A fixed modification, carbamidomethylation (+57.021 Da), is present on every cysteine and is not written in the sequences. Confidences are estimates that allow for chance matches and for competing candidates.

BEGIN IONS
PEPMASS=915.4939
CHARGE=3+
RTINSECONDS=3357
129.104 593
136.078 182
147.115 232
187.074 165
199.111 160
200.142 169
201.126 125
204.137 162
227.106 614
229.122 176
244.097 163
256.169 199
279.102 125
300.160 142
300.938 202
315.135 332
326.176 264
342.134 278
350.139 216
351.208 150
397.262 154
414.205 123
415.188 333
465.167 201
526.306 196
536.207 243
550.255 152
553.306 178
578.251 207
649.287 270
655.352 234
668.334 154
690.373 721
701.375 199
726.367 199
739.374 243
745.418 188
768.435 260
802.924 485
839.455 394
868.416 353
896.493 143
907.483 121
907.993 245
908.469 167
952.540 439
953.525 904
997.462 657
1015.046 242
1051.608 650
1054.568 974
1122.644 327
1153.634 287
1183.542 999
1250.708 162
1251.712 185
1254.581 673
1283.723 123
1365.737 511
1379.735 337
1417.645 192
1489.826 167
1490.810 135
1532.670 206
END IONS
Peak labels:
* 129.104 = y1-H2O
* 147.115 = y1
* 256.169 = b3
* 315.135 = internal AQD
* 326.176 = internal PEV
* 342.134 = internal DPE
* 397.262 = y3
* 414.205 = internal VAQD
* 526.306 = y4
* 655.352 = y5
* 690.373 = y12(2+)
* 726.367 = b7
* 739.374 = y13-NH3(2+)
* 768.435 = y6
* 839.455 = b8
* 896.493 = y7
* 952.540 = b9
* 953.525 = y8
* 1051.608 = b10
* 1054.568 = y9
* 1122.644 = b11
* 1153.634 = y10
* 1250.708 = b12
* 1251.712 = b12 M+1
* 1365.737 = b13
* 1379.735 = y12
Candidates:
1. AAIFDAHLLVAQDPEVTGQIEEHIK (prob. 0.99)
Molecular formula: C123H194N32O39 | Matched intensity: 49% | Bond coverage: 17 of 24 | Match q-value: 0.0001 | Stretches of unproven order: A1-I3, F4-H7, P14-E15, H23-I24
Apparently also in the isolation window: ADIDYAWEEADTTFGK, charge 2, m/z 916.42; its peaks: b2 187.074, y2 204.137, b3 300.160, y3 351.208, b4 415.188, y5 553.306, b5 578.251, b6 649.287, y6 668.334, y8 868.416, y9 997.462, y10 1183.542, y11 1254.581, y12 1417.645, y13 1532.670

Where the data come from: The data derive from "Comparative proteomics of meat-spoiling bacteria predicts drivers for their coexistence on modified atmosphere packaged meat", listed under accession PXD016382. Conditions of this sample: material: bacterial cells; medium: meat simulation medium; time: exponential growth phase. Digest: trypsin. These are HCD spectra acquired on Q Exactive HF-X.